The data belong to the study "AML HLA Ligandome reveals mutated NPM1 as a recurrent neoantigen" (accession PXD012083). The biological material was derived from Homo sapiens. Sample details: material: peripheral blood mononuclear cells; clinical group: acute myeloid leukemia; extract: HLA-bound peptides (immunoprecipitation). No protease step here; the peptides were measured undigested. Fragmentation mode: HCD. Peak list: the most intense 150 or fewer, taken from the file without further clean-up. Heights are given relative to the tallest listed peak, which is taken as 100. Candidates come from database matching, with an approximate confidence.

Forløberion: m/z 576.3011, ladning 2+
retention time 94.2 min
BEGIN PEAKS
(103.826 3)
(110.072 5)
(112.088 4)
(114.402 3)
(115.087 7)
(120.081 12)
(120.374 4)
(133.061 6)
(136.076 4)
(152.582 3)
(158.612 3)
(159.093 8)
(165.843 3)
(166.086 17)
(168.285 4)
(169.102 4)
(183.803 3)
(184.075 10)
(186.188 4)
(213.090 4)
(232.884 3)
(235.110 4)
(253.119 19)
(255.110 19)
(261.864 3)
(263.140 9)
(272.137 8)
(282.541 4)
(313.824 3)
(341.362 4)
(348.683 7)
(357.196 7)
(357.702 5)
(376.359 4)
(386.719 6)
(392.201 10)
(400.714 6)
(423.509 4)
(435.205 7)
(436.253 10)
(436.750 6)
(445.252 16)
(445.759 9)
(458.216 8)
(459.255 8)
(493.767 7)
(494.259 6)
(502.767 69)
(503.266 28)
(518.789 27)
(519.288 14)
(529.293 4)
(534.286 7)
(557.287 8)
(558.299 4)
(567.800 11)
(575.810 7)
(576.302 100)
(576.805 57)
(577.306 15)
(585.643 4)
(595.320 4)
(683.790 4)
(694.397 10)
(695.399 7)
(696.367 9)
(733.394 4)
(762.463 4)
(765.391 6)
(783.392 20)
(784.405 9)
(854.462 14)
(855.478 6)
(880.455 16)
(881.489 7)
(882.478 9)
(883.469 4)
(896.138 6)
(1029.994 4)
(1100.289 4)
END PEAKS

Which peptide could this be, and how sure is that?
DRWVRSVSF (99%)

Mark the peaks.
imm(R-NH3) = 112.09, imm(F) = 120.08, imm(W) = 159.09, y1 = 166.09, y2-H2O = 235.11, y2 = 253.12, b2-NH3 = 255.11, b2 = 272.14, b5-NH3++ = 348.68, b5++ = 357.20, b6-NH3++ = 392.20, b6++ = 400.71, b3 = 458.22, b8++ = 493.77, y8++ = 518.79, y8++ 13C = 519.29, a4 = 529.29, b4 = 557.29, precursor-NH3++ = 567.80, precursor++ = 576.30, precursor++ 13C = 576.81, precursor++ 13C2 = 577.31, y5 = 595.32, y6 = 694.40, y6 13C = 695.40, b5-NH3 = 696.37, b6-NH3 = 783.39, y7 = 880.46, b7-H2O = 881.49, b7-NH3 = 882.48

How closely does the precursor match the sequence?
Theory gives m/z 576.3014; the error is then -0.6 ppm.

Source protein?
WD repeat and SOCS box-containing protein 1 (WSB1, Q9Y6I7), residues 311 to 319.